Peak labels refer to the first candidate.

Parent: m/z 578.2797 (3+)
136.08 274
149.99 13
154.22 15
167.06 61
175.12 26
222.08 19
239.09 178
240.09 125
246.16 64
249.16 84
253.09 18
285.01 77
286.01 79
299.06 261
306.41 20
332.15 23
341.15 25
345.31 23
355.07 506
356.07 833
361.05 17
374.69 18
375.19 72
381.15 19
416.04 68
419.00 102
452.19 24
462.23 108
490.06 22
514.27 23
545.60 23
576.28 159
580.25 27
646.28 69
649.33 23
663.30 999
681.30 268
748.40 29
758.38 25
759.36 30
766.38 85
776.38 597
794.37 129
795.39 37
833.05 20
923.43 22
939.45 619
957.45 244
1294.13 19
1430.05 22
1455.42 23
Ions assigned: 136.08 [imm. Y]; 175.12 [y(1)]; 246.16 [y(2)]; 253.09 [internal-HD]; 332.15 [b(6)-H2O++]; 341.15 [b(6)++]; 452.19 [b(4)]; 462.23 [y(4)]; 576.28 [y(5)]; 580.25 [b(5)]; 646.28 [y(6)-NH3]; 663.30 [y(6)]; 681.30 [b(6)]; 758.38 [y(7)-H2O]; 759.36 [y(7)-NH3]; 776.38 [y(7)]; 794.37 [b(7)]; 939.45 [y(8)]; 957.45 [b(8)]
Best match: AQHDQTIYLSNSEAR
Confidence: 0.99
Alternative assignments: n/a
Theoretical neutral mass: 1731.8176 Da | Matched intensity: 56% | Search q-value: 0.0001 | Source protein: Uncharacterized protein LOC113491950 (LOC113491950, A0A7E5V9M9) | Location: 287-301 | Protein's organism: Trichoplusia ni | Neutral mass: 1731.817 Da

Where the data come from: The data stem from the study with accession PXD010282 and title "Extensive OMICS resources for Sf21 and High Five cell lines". Organisms in this study: Spodoptera frugiperda and Trichoplusia ni. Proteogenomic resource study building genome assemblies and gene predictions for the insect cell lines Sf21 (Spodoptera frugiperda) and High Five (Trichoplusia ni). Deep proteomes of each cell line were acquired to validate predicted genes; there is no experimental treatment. Sample details: strain: High Five; material: cells; extract: tryptic peptides, high pH reversed-phase prefractionated; method: MaxQuant Andromeda peak list, HCD FTMS. Cleaved with trypsin. Fragment m/z values are singly charged equivalents where a charge could be assigned, and as recorded otherwise.